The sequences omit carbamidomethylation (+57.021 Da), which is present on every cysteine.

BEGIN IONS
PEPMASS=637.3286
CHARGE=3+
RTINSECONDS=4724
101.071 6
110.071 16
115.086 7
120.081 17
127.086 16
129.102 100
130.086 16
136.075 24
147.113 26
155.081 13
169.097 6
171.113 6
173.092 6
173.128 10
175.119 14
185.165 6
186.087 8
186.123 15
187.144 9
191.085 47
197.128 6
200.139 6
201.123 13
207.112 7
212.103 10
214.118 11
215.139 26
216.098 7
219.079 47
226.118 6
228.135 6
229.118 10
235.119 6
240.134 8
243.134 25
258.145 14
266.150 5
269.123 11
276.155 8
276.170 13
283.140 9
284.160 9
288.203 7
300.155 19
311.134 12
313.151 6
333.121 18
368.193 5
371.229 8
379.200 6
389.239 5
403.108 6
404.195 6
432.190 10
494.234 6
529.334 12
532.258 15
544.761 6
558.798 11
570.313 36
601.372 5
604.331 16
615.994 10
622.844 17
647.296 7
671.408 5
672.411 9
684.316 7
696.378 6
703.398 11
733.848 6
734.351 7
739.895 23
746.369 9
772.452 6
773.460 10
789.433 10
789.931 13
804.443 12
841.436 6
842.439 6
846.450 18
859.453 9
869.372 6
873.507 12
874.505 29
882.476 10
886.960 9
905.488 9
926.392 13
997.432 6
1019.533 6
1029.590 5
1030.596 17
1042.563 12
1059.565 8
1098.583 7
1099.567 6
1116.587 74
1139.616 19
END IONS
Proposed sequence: M[Oxidation]ANVSFKPNTTVTNIEK [0.99]
Formula: C82H136N22O28S
Monoisotopic mass: 1908.9615 Da
Precursor error: +1.3 ppm
Intensity explained: 48%
Bonds covered: 14 of 16
Order taken from the database: M1-A2, T13-N14
Fragment matches: 120.081 [immonium F] | 129.102 [y1-H2O] | 130.086 [y1-NH3] | 147.113 [y1] | 155.081 [b2-CH4SO] | 191.085 [a2] | 219.079 [b2] | 258.145 [y2-H2O] | 269.123 [b3-CH4SO] | 276.155 [y2] | 313.151 [int. PNT] | 333.121 [b3] | 368.193 [b4-CH4SO] | 371.229 [y3-H2O] | 389.239 [y3] | 404.195 [a4] | 432.190 [b4] | 494.234 [b9-H2O^2+] | 544.761 [b10-H2O^2+] | 558.798 [y10^2+] | 604.331 [y5] | 615.994 [precursor-CH4SO^3+] | 622.844 [y11^2+] | 696.378 [y12^2+] | 703.398 [y6] | 739.895 [y13^2+] | 789.433 [y14^2+] | 789.931 [y14^2+ iso1] | 804.443 [y7] | 846.450 [y15^2+] | 905.488 [y8] | 1019.533 [y9] | 1098.583 [y10-H2O] | 1099.567 [y10-NH3] | 1116.587 [y10]

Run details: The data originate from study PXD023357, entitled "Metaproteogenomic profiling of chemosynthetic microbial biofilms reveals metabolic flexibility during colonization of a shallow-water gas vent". The protein sample was treated with trypsin for digestion.